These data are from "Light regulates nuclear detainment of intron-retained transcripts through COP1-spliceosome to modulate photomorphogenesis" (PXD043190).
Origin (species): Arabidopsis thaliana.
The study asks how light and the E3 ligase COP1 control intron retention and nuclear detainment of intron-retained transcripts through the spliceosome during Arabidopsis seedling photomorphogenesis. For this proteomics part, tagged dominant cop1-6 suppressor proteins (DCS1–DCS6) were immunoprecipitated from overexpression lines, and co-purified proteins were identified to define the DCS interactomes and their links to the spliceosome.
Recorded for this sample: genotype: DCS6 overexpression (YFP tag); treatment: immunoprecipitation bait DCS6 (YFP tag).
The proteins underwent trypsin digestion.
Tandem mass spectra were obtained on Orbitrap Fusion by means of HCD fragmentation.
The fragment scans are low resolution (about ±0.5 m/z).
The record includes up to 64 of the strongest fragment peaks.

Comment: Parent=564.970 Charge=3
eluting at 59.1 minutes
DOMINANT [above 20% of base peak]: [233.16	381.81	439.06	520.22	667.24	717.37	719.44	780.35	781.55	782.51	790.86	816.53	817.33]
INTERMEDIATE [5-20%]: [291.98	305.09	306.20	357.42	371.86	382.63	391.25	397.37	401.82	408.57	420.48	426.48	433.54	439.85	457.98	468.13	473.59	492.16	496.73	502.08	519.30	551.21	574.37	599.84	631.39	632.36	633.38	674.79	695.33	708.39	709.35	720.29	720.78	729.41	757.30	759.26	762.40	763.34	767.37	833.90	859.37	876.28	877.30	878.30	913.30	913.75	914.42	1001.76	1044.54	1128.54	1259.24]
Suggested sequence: LFTRFDPPSIVDSAK (confidence 0.99)
Modifications: none
Explained intensity: 46%
Cleavages seen: 8 of 14
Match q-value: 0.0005
Observed mass: 1691.888 Da
Fragment annotation: a2+ at 233.16 | y3+ at 305.09 | y8++ at 408.57 | y5-NH3+ at 502.08 | y5+ at 519.30 | y6+ at 632.36 | b12++ at 695.33 | y13++ at 717.37 | y7+ at 719.44 | y7+ 13C at 720.29 | b13-H2O++ at 729.41 | b6-H2O+ at 762.40 | b6-NH3+ at 763.34 | b6+ at 780.35 | b6+ 13C at 781.55 | y14++ at 790.86 | y8+ at 816.53 | b7+ at 877.30 | y9+ at 913.30